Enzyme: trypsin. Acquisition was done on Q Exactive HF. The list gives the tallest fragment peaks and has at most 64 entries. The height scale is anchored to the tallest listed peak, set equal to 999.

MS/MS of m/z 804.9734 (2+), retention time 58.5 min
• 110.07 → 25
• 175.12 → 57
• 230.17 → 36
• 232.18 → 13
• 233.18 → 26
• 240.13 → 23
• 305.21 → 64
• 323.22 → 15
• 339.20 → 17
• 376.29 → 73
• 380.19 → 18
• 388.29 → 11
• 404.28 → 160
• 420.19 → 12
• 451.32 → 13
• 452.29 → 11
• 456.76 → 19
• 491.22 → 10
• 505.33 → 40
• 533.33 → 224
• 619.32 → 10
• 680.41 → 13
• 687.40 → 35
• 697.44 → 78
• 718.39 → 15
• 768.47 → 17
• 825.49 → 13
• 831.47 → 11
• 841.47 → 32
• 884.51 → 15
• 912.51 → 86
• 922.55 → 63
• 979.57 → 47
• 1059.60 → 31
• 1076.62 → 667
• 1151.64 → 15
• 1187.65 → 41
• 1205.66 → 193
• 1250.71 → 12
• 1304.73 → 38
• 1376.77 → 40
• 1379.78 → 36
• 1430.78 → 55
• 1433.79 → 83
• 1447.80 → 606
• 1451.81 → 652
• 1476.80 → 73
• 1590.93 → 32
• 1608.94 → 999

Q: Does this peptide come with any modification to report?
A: Yes, it is modified: a TMTpro tag on the N-terminus.

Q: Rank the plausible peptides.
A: (tmtpro)-VEPGPGAPAAVLAR
Assignment confidence: almost certain, 99%

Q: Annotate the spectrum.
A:
  175.12 y1+
  240.13 int APA
  305.21 intact tag
  339.20 int PAAV
  376.29 a1+
  380.19 int PGPGA
  404.28 b1+
  452.29 int PAAVL
  505.33 a2+
  533.33 b2+
  680.41 y7-NH3+
  687.40 b4+
  697.44 y7+
  768.47 y8+
  825.49 y9+
  841.47 b6+
  884.51 a7+
  912.51 b7+
  922.55 y10+
  979.57 y11+
  1059.60 y12-NH3+
  1076.62 y12+
  1151.64 b10+
  1187.65 y13-H2O+
  1205.66 y13+
  1250.71 b11+
  1608.94 precursor+

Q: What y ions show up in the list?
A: y1, y7, y8, y9, y10, y11, y12 and y13.

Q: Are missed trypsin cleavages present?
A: Count: 0.

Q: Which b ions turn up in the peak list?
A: b1, b2, b4, b6, b7, b10 and b11.

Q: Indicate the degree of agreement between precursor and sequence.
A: Theoretical m/z = 804.9733, thus error = +0.2 ppm.